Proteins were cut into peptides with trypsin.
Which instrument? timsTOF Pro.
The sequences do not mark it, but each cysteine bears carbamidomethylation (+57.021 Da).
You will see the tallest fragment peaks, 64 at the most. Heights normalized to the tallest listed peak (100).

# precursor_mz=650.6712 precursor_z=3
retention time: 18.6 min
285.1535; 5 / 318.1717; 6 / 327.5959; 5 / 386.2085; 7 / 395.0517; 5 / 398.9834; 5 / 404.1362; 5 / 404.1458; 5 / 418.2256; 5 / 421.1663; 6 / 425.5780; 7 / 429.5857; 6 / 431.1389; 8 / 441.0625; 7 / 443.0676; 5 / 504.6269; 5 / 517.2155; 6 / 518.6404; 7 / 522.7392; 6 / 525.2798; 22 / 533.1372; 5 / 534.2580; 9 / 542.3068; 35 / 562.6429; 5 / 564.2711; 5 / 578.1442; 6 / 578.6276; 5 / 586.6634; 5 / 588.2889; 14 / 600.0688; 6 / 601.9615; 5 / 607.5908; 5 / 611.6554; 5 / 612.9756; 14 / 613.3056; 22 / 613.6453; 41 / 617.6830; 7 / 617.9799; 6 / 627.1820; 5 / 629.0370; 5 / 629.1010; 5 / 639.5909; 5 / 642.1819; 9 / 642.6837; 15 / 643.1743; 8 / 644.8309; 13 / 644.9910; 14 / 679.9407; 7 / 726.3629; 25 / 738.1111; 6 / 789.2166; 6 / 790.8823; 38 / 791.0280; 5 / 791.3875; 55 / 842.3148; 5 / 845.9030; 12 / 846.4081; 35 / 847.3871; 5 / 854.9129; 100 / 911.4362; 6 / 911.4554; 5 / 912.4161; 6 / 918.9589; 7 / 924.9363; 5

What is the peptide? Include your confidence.
LKQEYLLQYNDPNRR
Confidence in the match: confident

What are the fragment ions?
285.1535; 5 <?> / 318.1717; 6 <?> / 327.5959; 5 <?> / 386.2085; 7 <?> / 395.0517; 5 <?> / 398.9834; 5 <?> / 404.1362; 5 <?> / 404.1458; 5 <?> / 418.2256; 5 <?> / 421.1663; 6 <int(QEY)> / 425.5780; 7 <?> / 429.5857; 6 <?> / 431.1389; 8 <?> / 441.0625; 7 <?> / 443.0676; 5 <?> / 504.6269; 5 <?> / 517.2155; 6 <?> / 518.6404; 7 <?> / 522.7392; 6 <y_8-H2O(2+)> / 525.2798; 22 <y_4-NH3> / 533.1372; 5 <?> / 534.2580; 9 <?> / 542.3068; 35 <y_4> / 562.6429; 5 <?> / 564.2711; 5 <?> / 578.1442; 6 <?> / 578.6276; 5 <?> / 586.6634; 5 <?> / 588.2889; 14 <y_9(2+)> / 600.0688; 6 <?> / 601.9615; 5 <?> / 607.5908; 5 <?> / 611.6554; 5 <?> / 612.9756; 14 <y_14(3+)> / 613.3056; 22 <y_14(3+) 13C> / 613.6453; 41 <y_14(3+) 13C2> / 617.6830; 7 <?> / 617.9799; 6 <?> / 627.1820; 5 <?> / 629.0370; 5 <?> / 629.1010; 5 <?> / 639.5909; 5 <?> / 642.1819; 9 <?> / 642.6837; 15 <?> / 643.1743; 8 <?> / 644.8309; 13 <y_10(2+)> / 644.9910; 14 <parent-NH3(3+)> / 679.9407; 7 <?> / 726.3629; 25 <y_11(2+)> / 738.1111; 6 <?> / 789.2166; 6 <?> / 790.8823; 38 <y_12(2+)> / 791.0280; 5 <?> / 791.3875; 55 <y_12(2+) 13C> / 842.3148; 5 <?> / 845.9030; 12 <y_13-H2O(2+)> / 846.4081; 35 <?> / 847.3871; 5 <?> / 854.9129; 100 <y_13(2+)> / 911.4362; 6 <?> / 911.4554; 5 <?> / 912.4161; 6 <?> / 918.9589; 7 <y_14(2+)> / 924.9363; 5 <?>